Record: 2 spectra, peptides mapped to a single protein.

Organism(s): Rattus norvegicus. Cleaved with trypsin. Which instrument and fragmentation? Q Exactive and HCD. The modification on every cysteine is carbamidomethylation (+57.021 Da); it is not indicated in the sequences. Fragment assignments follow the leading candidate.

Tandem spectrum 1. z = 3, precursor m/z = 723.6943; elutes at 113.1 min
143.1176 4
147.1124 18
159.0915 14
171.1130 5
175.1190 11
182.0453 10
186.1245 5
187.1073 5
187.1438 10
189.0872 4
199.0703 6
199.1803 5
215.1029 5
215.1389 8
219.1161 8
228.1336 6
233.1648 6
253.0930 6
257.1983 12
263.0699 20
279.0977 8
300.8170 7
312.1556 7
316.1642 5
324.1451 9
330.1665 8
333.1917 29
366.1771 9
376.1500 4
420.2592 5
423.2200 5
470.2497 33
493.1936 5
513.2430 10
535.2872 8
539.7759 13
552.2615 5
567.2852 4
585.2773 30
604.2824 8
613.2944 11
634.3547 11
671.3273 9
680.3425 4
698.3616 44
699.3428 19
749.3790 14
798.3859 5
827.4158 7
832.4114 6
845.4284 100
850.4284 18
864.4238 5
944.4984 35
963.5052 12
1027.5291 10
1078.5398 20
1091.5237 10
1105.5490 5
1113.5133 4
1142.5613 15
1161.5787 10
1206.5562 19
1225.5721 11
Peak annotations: 845.43 is y6 | 698.36 is y5 | 944.50 is y7 | 470.25 is y3 | 585.28 is y4 | 333.19 is y2 | 1078.54 is b9 | 263.07 is internal-DM(+15.99) | 1206.56 is y9 | 147.11 is y1 | 850.43 is b7 | 1142.56 is y9-CH4SO | 749.38 is b6 | 159.09 is imm W | 539.78 is b9^2 | 963.51 is b8 | 257.20 is b2 | 1225.57 is b10 | 613.29 is b10^2 | 634.35 is b5 | 1161.58 is b10-CH4SO | 187.14 is internal-TL-CO | 1027.53 is y8-CH4SO | 513.24 is internal-FLDH | 1091.52 is y8 | 366.18 is internal-LDH | 324.15 is internal-HW | 330.17 is internal-DTL | 535.29 is b4 | 215.14 is internal-TL | 279.10 is internal-YD | 604.28 is b10-H2O^2 | 827.42 is y6-H2O | 312.16 is internal-DTL-H2O | 253.09 is internal-DH | 832.41 is b7-H2O | 493.19 is internal-YDVD | 187.11 is internal-DV-CO | 420.26 is b3 | 423.22 is y6^2 | 316.16 is y2-NH3 | 215.10 is internal-DV | 376.15 is internal-LDM(+15.99)
Putative peptide: KKYDVDTLDM(+15.99)VFLDHWK - confident

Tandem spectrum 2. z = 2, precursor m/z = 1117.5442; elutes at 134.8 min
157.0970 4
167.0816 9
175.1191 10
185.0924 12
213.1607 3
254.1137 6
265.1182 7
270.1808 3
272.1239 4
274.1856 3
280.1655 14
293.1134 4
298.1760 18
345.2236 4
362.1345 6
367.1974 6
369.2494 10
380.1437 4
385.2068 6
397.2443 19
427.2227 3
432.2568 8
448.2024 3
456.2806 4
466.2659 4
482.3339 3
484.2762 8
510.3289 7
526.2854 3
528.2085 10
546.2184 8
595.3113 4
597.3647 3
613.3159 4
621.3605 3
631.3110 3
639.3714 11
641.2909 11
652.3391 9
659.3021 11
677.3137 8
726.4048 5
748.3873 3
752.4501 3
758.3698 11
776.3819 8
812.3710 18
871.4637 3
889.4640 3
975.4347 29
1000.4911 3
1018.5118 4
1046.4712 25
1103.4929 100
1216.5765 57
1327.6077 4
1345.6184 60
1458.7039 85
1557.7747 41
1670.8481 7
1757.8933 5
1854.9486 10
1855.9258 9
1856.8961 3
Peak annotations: 1103.49 is y10 | 1458.70 is y13 | 1345.62 is y12 | 1216.58 is y11 | 1557.77 is y14 | 975.43 is y8 | 1046.47 is y9 | 397.24 is internal-PSLV | 812.37 is y7 | 298.18 is internal-PSL | 280.17 is internal-PSL-H2O | 185.09 is internal-SP | 639.37 is internal-PSLVLE | 758.37 is b7-H2O | 659.30 is b6-H2O | 1854.95 is y17 | 175.12 is y1 | 167.08 is internal-SP-H2O | 652.34 is y6 | 432.26 is y4 | 546.22 is b5-H2O | 677.31 is b6 | 776.38 is b7 | 265.12 is a2 | 1670.85 is y15 | 510.33 is internal-PSLVL | 254.11 is internal-SPS-H2O | 385.21 is internal-SPSL | 362.13 is b3-H2O | 1757.89 is y16 | 157.10 is internal-SP-CO | 380.14 is b3 | 293.11 is b2 | 272.12 is internal-SPS | 1018.51 is b9 | 1327.61 is y12-H2O | 345.22 is y3 | 889.46 is b8 | 274.19 is y2 | 213.16 is internal-LV | 1000.49 is b9-H2O | 871.46 is b8-H2O | 748.39 is a7
Putative peptide: EYSPSLVLELGAYCGYSAVR - confident

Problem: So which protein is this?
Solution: Catechol O-methyltransferase (Comt, P22734).

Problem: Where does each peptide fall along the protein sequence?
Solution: EYSPSLVLELGAYCGYSAVR (99-118), KKYDVDTLDMVFLDHWK (171-187).

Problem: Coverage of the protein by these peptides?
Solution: They cover 37 of 264 residues (14%).